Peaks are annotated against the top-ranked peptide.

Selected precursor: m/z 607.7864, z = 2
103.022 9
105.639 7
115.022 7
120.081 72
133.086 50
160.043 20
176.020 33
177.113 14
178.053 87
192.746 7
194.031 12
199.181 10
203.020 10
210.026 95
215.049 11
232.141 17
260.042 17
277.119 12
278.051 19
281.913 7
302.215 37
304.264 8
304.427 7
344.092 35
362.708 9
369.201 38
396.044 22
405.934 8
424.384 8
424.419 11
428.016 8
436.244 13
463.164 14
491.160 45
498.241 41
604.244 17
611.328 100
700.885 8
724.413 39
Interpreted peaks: 232.141 = y2, 369.201 = y3, 498.241 = y4, 611.328 = y5, 724.413 = y6, 362.708 = y6++, 436.244 = y7++, 215.049 = b2, 344.092 = b3, 491.160 = b4, 604.244 = b5, 463.164 = a4, 277.119 = internal EF, 120.081 = imm. F
Rank 1: C[Pyro-carbamidomethyl]AEFILEHGR
Probability: 75%
Also possible: nothing close
Precursor neutral mass: 1213.558 Da

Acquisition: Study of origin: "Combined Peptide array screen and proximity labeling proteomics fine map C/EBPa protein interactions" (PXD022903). This sample is of Homo sapiens origin. Experimental condition: strain: NB4; material: cells; genotype: BirA* ligase only (control); extract: neutravidin pulldown of biotinylated proteins; method: BioID, label-free DDA, Q Exactive HF-X. Cleavage enzyme: trypsin. These are HCD spectra.